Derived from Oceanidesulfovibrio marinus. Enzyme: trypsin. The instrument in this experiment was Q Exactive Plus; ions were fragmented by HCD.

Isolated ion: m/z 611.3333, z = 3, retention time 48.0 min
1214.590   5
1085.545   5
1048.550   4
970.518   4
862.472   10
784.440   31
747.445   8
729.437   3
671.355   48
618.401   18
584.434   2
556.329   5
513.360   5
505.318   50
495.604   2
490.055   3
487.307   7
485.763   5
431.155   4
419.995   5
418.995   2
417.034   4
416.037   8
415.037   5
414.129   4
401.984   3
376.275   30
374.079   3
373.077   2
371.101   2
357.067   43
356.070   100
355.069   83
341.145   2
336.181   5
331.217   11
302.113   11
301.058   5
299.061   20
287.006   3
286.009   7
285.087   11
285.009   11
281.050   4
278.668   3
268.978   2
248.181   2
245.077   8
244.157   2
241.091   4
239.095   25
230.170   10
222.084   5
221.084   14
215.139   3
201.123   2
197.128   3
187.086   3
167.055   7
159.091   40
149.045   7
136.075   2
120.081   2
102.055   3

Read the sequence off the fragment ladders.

The precursor ion at m/z 611.3333 carries charge 3+, so its neutral mass is 1830.978 Da.

With water plus a proton (19.018) as the starting point, the y ladder from the C-terminus reads:
y1 376.275: +357.257 = K(+229.16)
y2 505.318: +129.043 = E
y3 618.401: +113.083 = L/I
y4 747.445: +129.044 = E
y5 862.472: +115.027 = D
y6 1048.550: +186.078 = W
Gap between the last y ion and the whole peptide (MH+): 783.44 = an unread stretch

The b ions, taken from the N-terminus, build up from a proton (1.007):
b1 331.217: +330.210 = T with the terminal +229.16
b3 556.329: +225.112 = possibly P + Q (order not shown)
b4 671.355: +115.026 = D
b5 784.440: +113.085 = L/I
b6 970.518: +186.078 = W
b7 1085.545: +115.027 = D
b8 1214.590: +129.045 = E
Last b -> MH+ - H2O (whole peptide): 599.38 = an unread stretch

That gives [+229.1629]-T[gap 225.112]DLWDELEK[+229.1629]; these steps do not settle the rest. Each L may be isoleucine.

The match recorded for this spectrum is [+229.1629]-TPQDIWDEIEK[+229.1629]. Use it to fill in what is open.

225.112 = PQ (calculated 225.111)
Whole peptide: calculated 1830.977 Da, measured 1830.978.

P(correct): 0.99
Assignments:
m/z 505.318: y2+
m/z 671.355: b4+
m/z 159.091: immonium W
m/z 784.440: b5+
m/z 376.275: y1+
m/z 618.401: y3+
m/z 331.217: b1+
m/z 862.472: y5+
m/z 230.170: whole tag
m/z 747.445: y4+
m/z 487.307: y2-H2O+
m/z 1214.590: b8+
m/z 1085.545: b7+
m/z 556.329: b3+
m/z 431.155: int. WDE
m/z 970.518: b6+
m/z 1048.550: y6+
m/z 102.055: immonium E
m/z 729.437: y4-H2O+
m/z 341.145: int. PQD
m/z 244.157: y2-H2O++